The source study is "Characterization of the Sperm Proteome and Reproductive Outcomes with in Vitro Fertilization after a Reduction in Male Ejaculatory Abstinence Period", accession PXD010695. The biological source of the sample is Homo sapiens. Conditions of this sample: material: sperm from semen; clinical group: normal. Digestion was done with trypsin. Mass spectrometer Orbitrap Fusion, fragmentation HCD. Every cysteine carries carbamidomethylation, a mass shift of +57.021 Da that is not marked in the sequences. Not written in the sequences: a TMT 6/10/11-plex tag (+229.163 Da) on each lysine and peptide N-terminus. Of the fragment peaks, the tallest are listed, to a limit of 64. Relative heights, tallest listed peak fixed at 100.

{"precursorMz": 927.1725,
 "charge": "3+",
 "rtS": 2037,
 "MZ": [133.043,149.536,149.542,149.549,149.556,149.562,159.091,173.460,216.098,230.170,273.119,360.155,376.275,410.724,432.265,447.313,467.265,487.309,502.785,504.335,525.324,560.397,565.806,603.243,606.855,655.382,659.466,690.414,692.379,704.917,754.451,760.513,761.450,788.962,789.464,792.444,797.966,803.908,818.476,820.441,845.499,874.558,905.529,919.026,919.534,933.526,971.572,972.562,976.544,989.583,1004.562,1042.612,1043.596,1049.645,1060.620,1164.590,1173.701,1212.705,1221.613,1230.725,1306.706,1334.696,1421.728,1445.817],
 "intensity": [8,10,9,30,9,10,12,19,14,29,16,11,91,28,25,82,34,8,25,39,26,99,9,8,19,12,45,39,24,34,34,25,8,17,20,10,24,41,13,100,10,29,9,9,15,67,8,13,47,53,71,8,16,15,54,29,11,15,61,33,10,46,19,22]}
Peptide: TTPYQIACGISQGLADNTVIAK
Confidence: near certain, 99%
Modified residues: only the fixed ones
Theoretical neutral mass: 2778.4992 Da
Matched intensity: 65%
Backbone bonds with an ion: 19 of 21
Peaks accounted for: 133.043 is immonium C(cam) | 216.098 is int SQ | 230.170 is whole tag | 273.119 is int SQG | 376.275 is y(1) | 432.265 is b(2) | 447.313 is y(2) | 560.397 is y(3) | 606.855 is y(10)-18^2 | 659.466 is y(4) | 692.379 is b(4) | 760.513 is y(5) | 792.444 is a(5) | 820.441 is b(5) | 874.558 is y(6) | 905.529 is a(6) | 933.526 is b(6) | 971.572 is y(7)-18 | 972.562 is y(7)-17 | 989.583 is y(7) | 1004.562 is b(7) | 1042.612 is y(8)-18 | 1043.596 is y(8)-17 | 1060.620 is y(8) | 1164.590 is b(8) | 1173.701 is y(9) | 1212.705 is y(10)-18 | 1221.613 is b(9) | 1230.725 is y(10) | 1306.706 is a(10) | 1334.696 is b(10) | 1421.728 is b(11) | 1445.817 is y(12)